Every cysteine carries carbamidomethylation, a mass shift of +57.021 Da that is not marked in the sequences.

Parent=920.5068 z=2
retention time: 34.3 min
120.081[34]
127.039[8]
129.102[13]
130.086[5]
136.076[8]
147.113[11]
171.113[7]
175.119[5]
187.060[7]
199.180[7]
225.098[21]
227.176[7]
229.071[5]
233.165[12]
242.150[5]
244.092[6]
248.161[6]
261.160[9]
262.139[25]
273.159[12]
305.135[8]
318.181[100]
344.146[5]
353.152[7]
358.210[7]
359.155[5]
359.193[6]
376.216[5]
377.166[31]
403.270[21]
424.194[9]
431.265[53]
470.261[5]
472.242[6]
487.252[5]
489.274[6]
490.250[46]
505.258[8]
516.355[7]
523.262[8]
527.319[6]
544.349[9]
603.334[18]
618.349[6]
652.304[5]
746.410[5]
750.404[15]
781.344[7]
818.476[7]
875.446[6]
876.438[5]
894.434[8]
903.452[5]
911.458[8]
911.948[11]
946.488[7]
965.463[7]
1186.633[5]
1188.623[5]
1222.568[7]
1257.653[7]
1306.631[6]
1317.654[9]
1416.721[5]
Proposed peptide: ILQDIASGSHPFSQVLK
Confidence: 0.75
Also possible: nothing close
Precursor neutral mass: 1838.999 Da
Peak assignments: immonium F 120.081, y1-H2O 129.102, y1-NH3 130.086, y1 147.113, a2 199.180, b2 227.176, b4 470.261, y7 818.476, y12 1257.653

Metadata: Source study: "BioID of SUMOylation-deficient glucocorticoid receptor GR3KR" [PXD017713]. Sample organism: Homo sapiens. Sample conditions: strain: Flp-In 293 T-REx; material: cells; genotype: BirA*-GR3KR SUMOylation-deficient glucocorticoid receptor (K277,293,703R), tetracycline-inducible; treatment: vehicle (ethanol); time: 6 h; extract: Strep-Tactin biotin pull-down. Protein digestion was performed with trypsin. Instrument: LTQ Orbitrap Elite; fragmentation: HCD.